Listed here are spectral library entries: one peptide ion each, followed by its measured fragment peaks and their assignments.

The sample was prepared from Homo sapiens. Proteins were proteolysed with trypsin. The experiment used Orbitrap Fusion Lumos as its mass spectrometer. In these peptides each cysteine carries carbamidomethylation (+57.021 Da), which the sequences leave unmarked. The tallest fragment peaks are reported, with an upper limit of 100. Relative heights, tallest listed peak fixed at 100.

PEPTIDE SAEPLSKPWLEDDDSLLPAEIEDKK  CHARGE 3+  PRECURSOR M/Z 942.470
159.076;17% b(2), 169.096;4% int. PA,
173.128;3% int. LS-CO, 178.216;13%,
183.111;4% int. LS-H2O, 183.149;4% int. PL-CO,
200.139;2%, 201.086;3% int. AE,
201.123;3% int. LS, 211.143;3% int. PL,
216.133;6% int. SK, 226.117;2%,
227.102;4% int. EP, 227.138;2%,
243.132;2% int. LE, 275.207;10% y(2),
278.113;2%, 280.166;3% int. PLS-H2O,
284.137;5% int. PW, 288.118;8% b(3),
298.139;13% int. AEP, 298.176;6% int. PLS,
385.174;3% b(4), 390.234;5% y(3),
397.225;3% int. PWL, 409.209;2%,
411.222;8% int. AEPL, 412.234;3% int. KPW,
426.270;11% int. PLSK, 465.250;13% y(8) 2+,
498.255;2% b(5), 501.270;2% y(4)-H2O,
519.278;6% y(4), 526.267;4% int. PWLE,
540.264;8% int. PAEIE, 585.287;3% b(6),
632.361;9% y(5), 641.292;3% int. PWLED,
648.811;4%, 655.292;14% int. PAEIED,
682.295;5%, 683.314;5%,
683.826;2%, 692.320;5%,
709.404;3% int. PLSKPW, 754.366;2%,
761.401;6% y(6), 783.382;10%,
795.375;4%, 801.391;3%,
822.478;6%, 826.872;3% b(15)-H2O 2+,
828.379;2%, 832.438;7% y(7),
871.333;3%, 872.350;3%,
911.482;6% y(8)-H2O, 929.492;100% y(8),
951.532;4%, 952.534;5%,
994.546;3%, 996.490;3%,
1042.576;17% y(9), 1057.520;2%,
1068.456;2%, 1073.478;3%,
1086.475;3%, 1128.594;2%,
1155.658;4% y(10), 1173.511;3%,
1180.564;2%, 1208.659;3%,
1238.615;3%, 1242.685;6% y(11),
1266.681;3%, 1269.653;6% y(22) 2+,
1296.603;5%, 1354.654;3%,
1357.693;3%, 1365.647;6%,
1383.636;7%, 1468.678;3% b(13),
1473.720;3%, 1478.708;3%,
1496.724;4%, 1609.804;6%,
1652.754;3% b(15)-H2O, 1670.749;3% b(15),
1671.790;3%
Reliability: 99%

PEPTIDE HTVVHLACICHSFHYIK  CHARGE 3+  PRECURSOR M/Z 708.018
175.118;37%, 195.087;19%,
201.123;24% int. TV, 226.118;16%,
237.134;14% int. VH, 239.113;100% b(2),
249.160;12%, 251.150;19% int. HL,
260.196;40% y(2), 276.145;21%,
287.658;33% b(5) 2+, 290.554;12%,
336.203;14% int. VVH, 338.182;15% b(3),
344.199;24% b(6) 2+, 359.239;49%,
369.200;23%, 379.719;28% b(7) 2+,
388.223;20%, 399.209;21%,
414.228;19%, 417.213;12%,
419.240;12% b(4)-H2O, 423.259;32% y(3),
437.250;32% b(4), 445.738;13%,
457.166;20%, 459.733;29% b(8) 2+,
460.244;21%, 463.231;15%,
466.240;16% y(7) 2+, 469.243;15%,
470.243;23%, 488.253;15%,
531.289;13%, 534.265;16%,
541.281;23%, 546.317;14% a(5),
551.938;15%, 552.271;25%,
557.935;18%, 558.279;19%,
558.600;16%, 560.320;23% y(4),
561.263;18%, 567.270;29%,
574.314;21% b(5), 577.736;28%,
599.255;15%, 606.295;17%,
606.620;27%, 612.952;13%,
613.258;48%, 648.337;15%,
669.798;14%, 687.390;13% b(6),
690.343;21%, 691.349;58%,
698.814;14%, 699.330;25% b(12)-H2O 2+,
702.020;41% parent-H2O 3+, 702.352;74% parent-NH3 3+,
704.314;26%, 713.317;23%,
713.807;16%, 717.346;13%,
718.316;12%, 727.313;34%,
758.425;15% b(7), 772.860;28% b(13)-H2O 2+,
775.387;14%, 781.871;23% b(13) 2+,
794.419;30% y(6), 826.377;23%,
827.394;33%, 832.306;13%,
836.899;13%, 841.393;21% b(14)-H2O 2+,
843.408;50% y(13) 2+, 844.394;26%,
850.400;45% b(14) 2+, 863.404;14%,
892.940;27% y(14) 2+, 918.447;23% b(8),
923.943;13%, 931.472;39% y(7),
932.459;34%, 932.937;12%,
937.412;18%, 942.471;33% y(15) 2+,
954.429;24%, 992.995;23% y(16) 2+,
998.482;21%, 1082.514;20%,
1091.512;48% y(8), 1099.499;18%,
1204.600;20% y(9), 1289.559;17%,
1364.615;29% y(10), 1435.655;51% y(11)
Reliability: 99%